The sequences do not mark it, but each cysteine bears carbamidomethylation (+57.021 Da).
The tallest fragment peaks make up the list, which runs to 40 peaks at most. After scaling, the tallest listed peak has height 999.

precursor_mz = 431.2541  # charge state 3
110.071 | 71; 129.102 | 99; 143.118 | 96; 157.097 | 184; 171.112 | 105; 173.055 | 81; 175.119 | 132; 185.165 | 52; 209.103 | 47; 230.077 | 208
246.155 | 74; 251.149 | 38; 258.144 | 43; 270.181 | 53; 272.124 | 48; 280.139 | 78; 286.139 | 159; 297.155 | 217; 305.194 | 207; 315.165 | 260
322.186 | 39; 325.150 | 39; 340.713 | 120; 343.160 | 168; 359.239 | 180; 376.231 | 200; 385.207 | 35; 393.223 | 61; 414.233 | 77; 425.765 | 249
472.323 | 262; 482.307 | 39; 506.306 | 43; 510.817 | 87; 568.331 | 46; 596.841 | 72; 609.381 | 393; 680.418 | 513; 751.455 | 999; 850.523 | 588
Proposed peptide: VGDGLVAAHIIAR [75%] or VGDGIVAAHIIAR [25%]
Mass alone cannot separate the I and L versions.
Peak annotations, taking the likeliest candidate: 751.455 is y7, 850.523 is y8, 680.418 is y6, 609.381 is y5, 472.323 is y4, 425.765 is y8++, 230.077 is GDG internal, 305.194 is y5++, 376.231 is y7++, 157.097 is b2, 359.239 is y3, 343.160 is GDGL internal, 286.139 is DGL internal, 175.119 is y1, 340.713 is y6++, 171.112 is GL internal, 129.102 is a2, 143.118 is GL-CO internal, 510.817 is y10++, 173.055 is GD internal, 280.139 is AAH internal, 246.155 is y2, 596.841 is y12++, 110.071 is imm H, 393.223 is AAHI internal, 270.181 is GLV internal, 272.124 is b3, 209.103 is AH internal, 568.331 is y11++, 322.186 is AHI internal, 482.307 is y9++, 251.149 is HI internal, 385.207 is DGLV internal

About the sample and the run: Sample conditions: organism: microbial mat metagenome (Epsilon- and Gammaproteobacteria); material: filamentous microbial biofilm; setting: shallow-water marine gas vent, about 3 m depth; extract: total protein, Laemmli buffer and urea, in-gel trypsin digest; method: label-free nanoLC-MS/MS, C18, Q Exactive HF, data-dependent acquisition. Proteins were cut into peptides with trypsin.